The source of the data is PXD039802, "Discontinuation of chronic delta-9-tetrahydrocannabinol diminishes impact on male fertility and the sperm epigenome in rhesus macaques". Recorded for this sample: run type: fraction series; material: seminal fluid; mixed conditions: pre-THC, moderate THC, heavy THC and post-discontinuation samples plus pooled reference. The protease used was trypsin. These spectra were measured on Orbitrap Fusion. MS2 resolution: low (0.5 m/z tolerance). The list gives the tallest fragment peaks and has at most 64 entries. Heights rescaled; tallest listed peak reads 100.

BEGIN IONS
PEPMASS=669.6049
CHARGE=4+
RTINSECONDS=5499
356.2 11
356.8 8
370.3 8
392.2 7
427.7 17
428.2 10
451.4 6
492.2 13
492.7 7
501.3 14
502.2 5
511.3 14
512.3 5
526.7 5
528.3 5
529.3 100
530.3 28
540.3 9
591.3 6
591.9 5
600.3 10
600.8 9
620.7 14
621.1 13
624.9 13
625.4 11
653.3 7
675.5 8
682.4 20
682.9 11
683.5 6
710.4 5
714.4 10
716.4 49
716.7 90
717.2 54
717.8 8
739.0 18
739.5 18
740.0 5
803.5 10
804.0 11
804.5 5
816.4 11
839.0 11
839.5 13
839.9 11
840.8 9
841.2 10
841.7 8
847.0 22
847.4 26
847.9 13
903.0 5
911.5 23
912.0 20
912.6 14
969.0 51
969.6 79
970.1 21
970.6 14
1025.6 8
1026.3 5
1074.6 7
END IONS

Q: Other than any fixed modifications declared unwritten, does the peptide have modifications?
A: Yes. Modification entry: a TMTpro tag on the N-terminus and a TMTpro tag on K11.

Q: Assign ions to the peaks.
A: 540.3 [y4], 653.3 [y5], 816.4 [y6], 624.9 [y7²⁺], 682.4 [y8²⁺], 739.0 [y9²⁺], 803.5 [y10²⁺], 847.4 [y11²⁺], 911.5 [y12²⁺], 969.0 [y13²⁺], 1025.6 [y14²⁺], 716.7 [y15³⁺], 392.2 [b1], 529.3 [b2], 739.5 [b4], 370.3 [b4²⁺], 427.7 [b5²⁺], 492.2 [b6²⁺], 600.3 [b8²⁺], 714.4 [b10²⁺], 511.3 [b2-H2O], 591.3 [b8-H2O²⁺], 501.3 [a2], 512.3 [b2-H2O isotope], 530.3 [b2 isotope]

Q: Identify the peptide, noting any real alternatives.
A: [TMTpro]-SHPLDESEIDK[TMTpro]YLYAMR
P(correct): 99%
Other candidates: -

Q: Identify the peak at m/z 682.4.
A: At m/z 682.4: y8²⁺, corresponding to the last 8 residues (DKYLYAMR), charge 2+.

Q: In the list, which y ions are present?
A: y4, y5, y6, y7, y8, y9, y10, y11, y12, y13, y14 and y15.

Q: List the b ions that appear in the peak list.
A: b1, b2, b4, b5, b6, b8 and b10.